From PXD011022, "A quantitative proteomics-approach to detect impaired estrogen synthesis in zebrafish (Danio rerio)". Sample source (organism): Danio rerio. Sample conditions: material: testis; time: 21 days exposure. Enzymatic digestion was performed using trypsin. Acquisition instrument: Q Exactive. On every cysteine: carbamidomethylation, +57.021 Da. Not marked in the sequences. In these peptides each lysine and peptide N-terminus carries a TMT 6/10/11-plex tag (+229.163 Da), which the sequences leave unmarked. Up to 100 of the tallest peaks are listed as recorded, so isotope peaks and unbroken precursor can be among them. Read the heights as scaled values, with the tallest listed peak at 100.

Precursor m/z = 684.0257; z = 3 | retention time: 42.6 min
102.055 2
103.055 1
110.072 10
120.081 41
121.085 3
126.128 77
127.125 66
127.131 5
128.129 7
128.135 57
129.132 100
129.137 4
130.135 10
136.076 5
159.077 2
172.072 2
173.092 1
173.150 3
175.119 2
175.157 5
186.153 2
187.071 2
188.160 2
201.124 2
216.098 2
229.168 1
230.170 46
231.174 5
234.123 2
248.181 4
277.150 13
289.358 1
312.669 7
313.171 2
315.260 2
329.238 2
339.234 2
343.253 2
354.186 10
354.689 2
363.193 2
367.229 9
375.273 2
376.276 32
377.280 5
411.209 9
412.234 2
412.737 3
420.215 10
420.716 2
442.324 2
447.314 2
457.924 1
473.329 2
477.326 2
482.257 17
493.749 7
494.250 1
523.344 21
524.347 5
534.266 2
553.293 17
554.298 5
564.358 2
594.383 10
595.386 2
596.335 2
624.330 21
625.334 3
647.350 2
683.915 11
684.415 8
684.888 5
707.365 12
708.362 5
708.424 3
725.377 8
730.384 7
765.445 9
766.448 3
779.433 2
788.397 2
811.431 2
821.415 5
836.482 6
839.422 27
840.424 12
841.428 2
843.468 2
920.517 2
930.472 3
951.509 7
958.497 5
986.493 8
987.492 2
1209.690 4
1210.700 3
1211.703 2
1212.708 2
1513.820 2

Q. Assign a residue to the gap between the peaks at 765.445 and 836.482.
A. That is a gap of 71.037, so it matches alanine (A) (residue mass 71.037).

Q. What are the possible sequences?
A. HDAATNFIDAGNAFK
Match confidence: confident
Other possibilities: none in contention

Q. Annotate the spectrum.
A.
mz,ion
129.132,reporter
126.128,reporter
127.125,reporter
128.135,reporter
230.170,whole tag
120.081,immonium F
376.276,y1
839.422,b6
624.330,b4
523.344,y2
553.293,b3
482.257,b2
277.150,b3++
840.424,b6 isotope
707.365,b5-H2O
594.383,y3
354.186,b5-H2O++
420.215,b6++
110.072,immonium H
130.135,reporter
765.445,y5
411.209,b6-H2O++
367.229,b1
986.493,b7
725.377,b5
951.509,y7
128.129,reporter
312.669,b4++
493.749,b7++
836.482,y6
377.280,y1 isotope
127.131,reporter
958.497,a7
231.174,whole tag isotope
821.415,b6-H2O
554.298,b3 isotope
524.347,y2 isotope
708.362,b5-H2O isotope
129.137,reporter
708.424,y4
625.334,b4 isotope
121.085,immonium F isotope
766.448,y5 isotope
159.077,internal DA-CO
987.492,b7 isotope
354.689,b5-H2O++ isotope
216.098,internal TN
187.071,internal DA
596.335,a4
363.193,b5++
811.431,a6
339.234,a1
595.386,y3 isotope
172.072,internal GN
313.171,b4++ isotope
841.428,b6 2nd isotope
420.716,b6++ isotope
494.250,b7++ isotope
173.092,internal AT

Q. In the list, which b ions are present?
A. b1, b2, b3, b4, b5, b6 and b7.